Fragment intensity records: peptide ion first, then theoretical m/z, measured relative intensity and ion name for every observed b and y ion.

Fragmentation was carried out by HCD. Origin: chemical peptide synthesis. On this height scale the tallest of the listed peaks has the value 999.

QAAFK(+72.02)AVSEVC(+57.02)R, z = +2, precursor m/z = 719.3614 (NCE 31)
175.119: 788 = y(1)
200.103: 999 = b(2)
271.140: 929 = b(3)
335.150: 39 = y(2)
418.208: 218 = b(4)
434.218: 104 = y(3)
618.325: 116 = b(5)
650.293: 5 = y(5)
655.332: 30 = y(11)²⁺
689.362: 309 = b(6)
1020.514: 44 = y(8)
1263.604: 17 = b(11)

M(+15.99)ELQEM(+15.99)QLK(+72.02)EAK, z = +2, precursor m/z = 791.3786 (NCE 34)
147.113: 242 = y(1)
218.150: 377 = y(2)
277.085: 959 = b(2)
347.193: 315 = y(3)
390.169: 999 = b(3)
518.228: 160 = b(4)
547.309: 586 = y(4)
660.393: 247 = y(5)
788.451: 170 = y(6)
935.487: 240 = y(7)
1064.529: 483 = y(8)
1192.588: 396 = y(9)
1305.672: 169 = y(10)

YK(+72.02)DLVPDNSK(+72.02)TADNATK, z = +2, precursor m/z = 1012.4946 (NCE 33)
147.113: 24 = y(1)
248.160: 16 = y(2)
319.198: 13 = y(3)
364.187: 255 = b(2)
433.241: 56 = y(4)
479.214: 658 = b(3)
548.267: 29 = y(5)
592.298: 174 = b(4)
619.305: 73 = y(6)
667.315: 23 = y(12)²⁺
691.366: 29 = b(5)
720.352: 83 = y(7)
920.468: 47 = y(8)
1007.500: 47 = y(9)
1121.543: 83 = y(10)
1236.570: 20 = y(11)
1333.623: 999 = y(12)
1432.691: 100 = y(13)
1660.802: 23 = y(15)

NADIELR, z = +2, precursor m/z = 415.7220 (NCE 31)
175.119: 540 = y(1)
186.087: 172 = b(2)
265.668: 3 = y(4)²⁺
288.203: 270 = y(2)
301.114: 57 = b(3)
417.246: 999 = y(3)
530.330: 188 = y(4)
645.357: 424 = y(5)
716.394: 88 = y(6)

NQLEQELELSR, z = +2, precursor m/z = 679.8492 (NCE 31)
175.119: 269 = y(1)
243.109: 999 = b(2)
262.151: 180 = y(2)
356.193: 104 = b(3)
373.706: 10 = y(6)²⁺
375.235: 107 = y(3)
485.235: 3 = b(4)
502.256: 12 = y(8)²⁺
504.278: 65 = y(4)
613.294: 30 = b(5)
617.362: 131 = y(5)
746.404: 182 = y(6)
855.421: 20 = b(7)
874.463: 251 = y(7)
1003.505: 264 = y(8)
1097.547: 177 = b(9)
1116.589: 265 = y(9)
1184.579: 9 = b(10)

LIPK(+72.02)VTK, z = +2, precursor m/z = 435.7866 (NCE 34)
147.113: 150 = y(1)
227.175: 121 = b(2)
248.160: 75 = y(2)
322.703: 458 = y(5)²⁺
347.229: 166 = y(3)
547.345: 194 = y(4)
644.398: 999 = y(5)

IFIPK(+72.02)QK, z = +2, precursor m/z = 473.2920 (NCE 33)
147.113: 107 = y(1)
261.160: 543 = b(2)
275.171: 91 = y(2)
286.674: 26 = y(4)²⁺
374.244: 21 = b(3)
475.287: 128 = y(3)
572.340: 999 = y(4)
685.424: 304 = y(5)
832.493: 124 = y(6)

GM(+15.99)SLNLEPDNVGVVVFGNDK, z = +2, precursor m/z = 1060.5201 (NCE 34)
147.113: 136 = y(1)
205.064: 383 = b(2)
262.140: 169 = y(2)
292.096: 434 = b(3)
376.183: 129 = y(3)
405.180: 53 = b(4)
433.204: 519 = y(4)
519.223: 78 = b(5)
580.273: 999 = y(5)
632.307: 145 = b(6)
679.341: 700 = y(6)
680.349: 491 = y(13)²⁺
778.409: 418 = y(7)
877.478: 87 = y(8)
934.499: 433 = y(9)
1033.568: 129 = y(10)
1147.611: 194 = y(11)
1262.638: 53 = y(12)
1359.690: 789 = y(13)
1488.733: 158 = y(14)
1601.817: 77 = y(15)

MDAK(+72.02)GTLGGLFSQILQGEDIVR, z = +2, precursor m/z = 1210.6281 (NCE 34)
175.119: 722 = y(1)
247.075: 385 = b(2)
274.187: 286 = y(2)
318.112: 202 = b(3)
387.271: 933 = y(3)
502.298: 407 = y(4)
518.228: 234 = b(4)
575.249: 58 = b(5)
631.341: 51 = y(5)
676.297: 101 = b(6)
688.362: 999 = y(6)
816.421: 553 = y(7)
903.424: 60 = b(9)
929.505: 916 = y(8)
1042.589: 464 = y(9)
1170.648: 265 = y(10)
1257.680: 798 = y(11)
1404.748: 719 = y(12)
1517.832: 142 = y(13)
1574.854: 318 = y(14)
1631.875: 906 = y(15)
1744.959: 217 = y(16)
1846.007: 93 = y(17)
1903.028: 213 = y(18)

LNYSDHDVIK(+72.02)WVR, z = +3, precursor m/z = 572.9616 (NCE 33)
175.119: 544 = y(1)
228.134: 452 = b(2)
274.187: 212 = y(2)
330.695: 61 = y(4)²⁺
387.237: 16 = y(5)²⁺
460.267: 660 = y(3)
562.814: 498 = y(8)²⁺
620.328: 186 = y(9)²⁺
660.383: 999 = y(4)
663.844: 429 = y(10)²⁺
745.375: 733 = y(11)²⁺
773.467: 702 = y(5)
802.397: 607 = y(12)²⁺
845.342: 96 = b(7)
872.535: 529 = y(6)
944.411: 150 = b(8)
987.562: 857 = y(7)
1057.495: 85 = b(9)
1124.621: 217 = y(8)
1239.648: 168 = y(9)
1326.680: 210 = y(10)

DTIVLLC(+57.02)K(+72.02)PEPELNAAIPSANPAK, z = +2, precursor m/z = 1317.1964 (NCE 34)
147.113: 55 = y(1)
218.150: 85 = y(2)
315.203: 240 = y(3)
330.166: 441 = b(3)
429.234: 417 = b(4)
500.283: 56 = y(5)
542.318: 226 = b(5)
655.403: 61 = b(6)
684.367: 999 = y(7)
797.452: 127 = y(8)
868.489: 90 = y(9)
1392.748: 81 = y(14)
1618.844: 147 = y(16)